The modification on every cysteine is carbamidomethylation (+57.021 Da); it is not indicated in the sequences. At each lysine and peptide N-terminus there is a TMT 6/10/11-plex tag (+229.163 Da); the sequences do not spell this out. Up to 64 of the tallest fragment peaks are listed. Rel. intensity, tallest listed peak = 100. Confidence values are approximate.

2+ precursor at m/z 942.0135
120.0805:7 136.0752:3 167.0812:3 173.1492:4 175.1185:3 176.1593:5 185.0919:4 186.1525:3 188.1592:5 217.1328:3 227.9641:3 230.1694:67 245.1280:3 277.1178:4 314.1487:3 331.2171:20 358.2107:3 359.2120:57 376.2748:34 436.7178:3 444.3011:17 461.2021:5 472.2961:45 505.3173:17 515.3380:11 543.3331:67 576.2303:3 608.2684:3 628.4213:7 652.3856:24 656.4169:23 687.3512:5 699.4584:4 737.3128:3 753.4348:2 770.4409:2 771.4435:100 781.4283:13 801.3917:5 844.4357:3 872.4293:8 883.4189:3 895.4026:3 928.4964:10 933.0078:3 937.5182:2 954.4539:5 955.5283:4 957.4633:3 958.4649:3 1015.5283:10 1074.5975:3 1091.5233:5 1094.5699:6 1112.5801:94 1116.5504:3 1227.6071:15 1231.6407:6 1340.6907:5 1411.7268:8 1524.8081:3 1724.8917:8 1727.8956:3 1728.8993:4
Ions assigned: 376.27 (y1 +K), 505.32 (y2 +E), 652.39 (y3 +F), 781.43 (y4 +E), 928.50 (y5 +F), 1015.53 (y6 +S), 1112.58 (y7 +P), 1227.61 (y8 +D), 1340.69 (y9 +I), 1411.73 (y10 +A), 1524.81 (y11 +L), 359.21 (b1 +E), 472.30 (b2 +L), 543.33 (b3 +A), 656.42 (b4 +I), 771.44 (b5 +D), 955.53 (b7 +PS), 1231.64 (b9 +FE), 1094.57 (y7-H2O), 753.43 (b5-H2O), 937.52 (b7-H2O), 331.22 (a1), 444.30 (a2), 515.34 (a3), 628.42 (a4), 933.01 (parent-H2O++), 167.08 (internal PS-H2O), 185.09 (internal PS), 277.12 (internal FE), 461.20 (internal PSFE), 608.27 (internal PSFEF), 737.31 (internal PSFEFE), 120.08 (imm. F), 230.17 (whole tag)
Peptide call: ELAIDPSFEFEK
Probability correct: 99%
Competing matches: -
Calculated monoisotopic mass: 1882.0130 Da; Precursor mass error: -0.3 ppm; Explained intensity: 86%; Cleavages seen: 11 of 11; Taxon: Drosophila melanogaster; Order not fixed by the main ion series: none

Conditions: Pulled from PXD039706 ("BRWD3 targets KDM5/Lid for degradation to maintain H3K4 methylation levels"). Taxonomy: Drosophila melanogaster. Recorded for this sample: material: embryos; time: 18-24 h after egg laying; extract: anti-HA immunoprecipitation; mixed conditions: BRWD3-HA IP and Oregon-R control IP, 3 replicates each. Proteins were subjected to digestion with trypsin. Tandem mass spectra were obtained on Orbitrap Fusion by means of HCD fragmentation.